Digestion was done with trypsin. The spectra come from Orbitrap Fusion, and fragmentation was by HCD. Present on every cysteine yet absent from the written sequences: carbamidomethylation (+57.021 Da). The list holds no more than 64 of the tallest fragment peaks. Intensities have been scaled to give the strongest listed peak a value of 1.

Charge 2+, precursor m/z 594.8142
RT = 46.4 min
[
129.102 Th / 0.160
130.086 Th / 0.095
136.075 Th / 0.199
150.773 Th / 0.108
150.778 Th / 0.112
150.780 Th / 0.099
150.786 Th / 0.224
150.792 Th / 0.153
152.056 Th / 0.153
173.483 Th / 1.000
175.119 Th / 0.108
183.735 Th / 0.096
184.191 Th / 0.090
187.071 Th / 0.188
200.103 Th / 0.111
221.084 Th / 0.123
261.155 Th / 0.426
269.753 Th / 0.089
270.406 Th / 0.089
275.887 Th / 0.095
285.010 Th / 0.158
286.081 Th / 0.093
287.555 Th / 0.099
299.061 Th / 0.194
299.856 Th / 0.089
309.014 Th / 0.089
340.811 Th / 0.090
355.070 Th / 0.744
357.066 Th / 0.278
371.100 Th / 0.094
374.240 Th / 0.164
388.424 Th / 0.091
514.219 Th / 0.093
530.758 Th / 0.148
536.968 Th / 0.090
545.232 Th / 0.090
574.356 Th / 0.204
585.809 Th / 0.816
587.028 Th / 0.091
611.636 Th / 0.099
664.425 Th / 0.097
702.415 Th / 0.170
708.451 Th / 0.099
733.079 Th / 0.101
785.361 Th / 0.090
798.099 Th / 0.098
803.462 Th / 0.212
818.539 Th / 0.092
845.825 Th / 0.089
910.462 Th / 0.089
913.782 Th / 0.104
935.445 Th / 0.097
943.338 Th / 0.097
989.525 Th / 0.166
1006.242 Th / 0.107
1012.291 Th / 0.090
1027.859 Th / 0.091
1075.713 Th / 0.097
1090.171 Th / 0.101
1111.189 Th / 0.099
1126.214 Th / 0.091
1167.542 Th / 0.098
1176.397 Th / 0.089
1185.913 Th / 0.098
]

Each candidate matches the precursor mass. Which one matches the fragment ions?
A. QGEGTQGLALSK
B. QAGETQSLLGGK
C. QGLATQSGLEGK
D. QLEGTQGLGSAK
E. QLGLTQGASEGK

B (QAGETQSLLGGK).

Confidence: very high
Fragment assignments: 129.102 is y1-H2O; 130.086 is y1-NH3; 200.103 is b2; 261.155 is y3; 374.240 is y4; 574.356 is y6; 585.809 is precursor-H2O^2; 702.415 is y7; 803.462 is y8; 910.462 is b9-H2O; 989.525 is y10